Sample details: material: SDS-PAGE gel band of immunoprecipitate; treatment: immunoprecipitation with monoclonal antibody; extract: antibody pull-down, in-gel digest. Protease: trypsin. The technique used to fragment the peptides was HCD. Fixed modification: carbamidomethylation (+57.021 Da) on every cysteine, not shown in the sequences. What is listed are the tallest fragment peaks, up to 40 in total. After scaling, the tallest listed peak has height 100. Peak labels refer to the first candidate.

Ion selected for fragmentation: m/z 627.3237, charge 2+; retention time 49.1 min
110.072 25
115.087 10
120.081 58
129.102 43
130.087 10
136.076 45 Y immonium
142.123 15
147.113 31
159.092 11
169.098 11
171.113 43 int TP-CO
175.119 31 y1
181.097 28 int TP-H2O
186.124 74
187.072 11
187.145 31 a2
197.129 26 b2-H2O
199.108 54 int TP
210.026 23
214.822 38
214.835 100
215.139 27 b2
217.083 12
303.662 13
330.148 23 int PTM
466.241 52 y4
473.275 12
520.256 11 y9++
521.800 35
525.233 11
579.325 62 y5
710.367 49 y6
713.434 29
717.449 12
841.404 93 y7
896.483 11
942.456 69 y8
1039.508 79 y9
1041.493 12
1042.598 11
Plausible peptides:
* LTPTMMLYAGR: confident
Mass error: +1.6 ppm | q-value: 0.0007 | Order taken from the database: L1-T2, Y8-G10